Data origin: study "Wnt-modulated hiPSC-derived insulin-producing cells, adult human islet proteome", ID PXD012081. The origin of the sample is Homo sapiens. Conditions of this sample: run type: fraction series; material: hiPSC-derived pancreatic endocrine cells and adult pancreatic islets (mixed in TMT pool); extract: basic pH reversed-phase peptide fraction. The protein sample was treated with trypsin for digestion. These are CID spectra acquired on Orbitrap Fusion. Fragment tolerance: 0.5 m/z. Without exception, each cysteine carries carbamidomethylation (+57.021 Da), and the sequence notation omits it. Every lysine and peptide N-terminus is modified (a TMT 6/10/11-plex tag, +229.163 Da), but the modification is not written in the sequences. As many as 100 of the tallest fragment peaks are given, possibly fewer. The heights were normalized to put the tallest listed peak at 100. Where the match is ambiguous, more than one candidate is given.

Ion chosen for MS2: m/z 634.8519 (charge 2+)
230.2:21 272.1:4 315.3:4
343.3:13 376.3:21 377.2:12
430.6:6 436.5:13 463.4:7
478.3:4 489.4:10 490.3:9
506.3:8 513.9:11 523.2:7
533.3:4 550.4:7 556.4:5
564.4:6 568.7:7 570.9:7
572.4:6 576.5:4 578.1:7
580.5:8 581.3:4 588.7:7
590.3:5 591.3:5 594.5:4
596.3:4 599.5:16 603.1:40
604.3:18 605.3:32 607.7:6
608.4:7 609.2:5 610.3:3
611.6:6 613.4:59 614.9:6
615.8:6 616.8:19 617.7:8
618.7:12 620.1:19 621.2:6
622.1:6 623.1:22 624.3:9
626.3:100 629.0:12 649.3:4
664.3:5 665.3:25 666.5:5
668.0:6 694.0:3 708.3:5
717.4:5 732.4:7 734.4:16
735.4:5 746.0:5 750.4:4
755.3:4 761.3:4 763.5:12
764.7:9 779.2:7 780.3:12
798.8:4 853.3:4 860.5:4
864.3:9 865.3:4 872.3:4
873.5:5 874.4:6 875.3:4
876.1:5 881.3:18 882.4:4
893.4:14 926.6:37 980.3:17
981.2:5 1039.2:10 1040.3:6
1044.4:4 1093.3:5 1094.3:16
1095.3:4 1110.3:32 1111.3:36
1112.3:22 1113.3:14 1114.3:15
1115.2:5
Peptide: LYNNFVNR
Estimated probability: 0.99
Competing matches: none close
Mods: only the fixed ones; Calculated monoisotopic mass: 1267.6876 Da; Precursor mass error: +1.3 ppm; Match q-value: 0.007; From protein: Unconventional myosin-Vc (MYO5C, Q9NQX4); Residues the ladder does not order: none
Fragment matches:
343.3,b1
506.3,b2
603.1,b3-NH3
620.1,b3
621.2,b3 13C
649.3,y5
734.4,b4
735.4,b4 13C
763.5,y6
864.3,b5-NH3
865.3,b5-NH3 13C
881.3,b5
882.4,b5 13C
926.6,y7
980.3,b6
981.2,b6 13C
1094.3,b7
1095.3,b7 13C